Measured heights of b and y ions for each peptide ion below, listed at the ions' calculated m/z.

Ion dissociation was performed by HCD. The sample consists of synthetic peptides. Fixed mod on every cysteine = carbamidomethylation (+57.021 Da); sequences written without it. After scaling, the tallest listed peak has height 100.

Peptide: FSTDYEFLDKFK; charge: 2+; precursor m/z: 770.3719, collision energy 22
147.113	17	y1
235.108	25	b2
294.181	20	y2
422.276	46	y3
451.182	32	b4
537.303	20	y4
545.284	9	y8^2
602.798	8	y9^2
614.246	10	b5
650.387	15	y5
653.322	100	y10^2
696.838	57	y11^2
743.288	16	b6
797.456	34	y6
890.357	6	b7
926.498	32	y7
1003.441	6	b8
1089.562	41	y8
1118.468	25	b9
1204.589	20	y9
1246.563	11	b10
1305.636	24	y10
1392.668	5	y11
1393.631	17	b11

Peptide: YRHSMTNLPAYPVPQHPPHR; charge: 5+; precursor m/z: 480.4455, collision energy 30
175.119	12	y1
253.645	4	y4^2
322.175	12	y5^2
391.194	3	b10^3
409.231	10	y3
434.730	100	y7^2
445.701	53	b7^2
484.265	10	y8^2
502.243	83	b8^2
506.283	64	y4
532.791	24	y9^2
550.769	28	b9^2
586.287	36	b10^2
614.323	4	y10^2
643.342	31	y5
667.819	7	b11^2
675.303	3	b5
868.454	38	y7
890.394	17	b7
1003.478	23	b8

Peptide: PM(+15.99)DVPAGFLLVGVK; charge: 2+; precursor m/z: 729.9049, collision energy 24
147.113	3	y1
245.095	18	b2
246.181	2	y2
303.203	6	y3
360.122	18	b3
402.271	4	y4
459.191	74	b4
515.355	2	y5
556.244	1	b5
627.281	2	b6
681.378	2	y13^2
832.529	5	y8
903.566	3	y9
944.455	2	b9
1000.619	100	y10
1057.539	2	b10
1099.687	4	y11
1156.607	3	b11
1214.714	14	y12
1361.750	2	y13

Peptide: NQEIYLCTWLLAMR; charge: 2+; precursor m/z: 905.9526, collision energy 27
175.119	7	y1
243.109	56	b2
306.159	13	y2
372.151	81	b3
377.197	18	y3
485.235	41	b4
490.281	20	y4
603.365	8	y5
648.299	17	b5
761.383	8	b6
789.444	14	y6
890.492	22	y7
1050.522	63	y8
1163.606	50	y9
1326.670	100	y10
1439.754	27	y11
1568.796	19	y12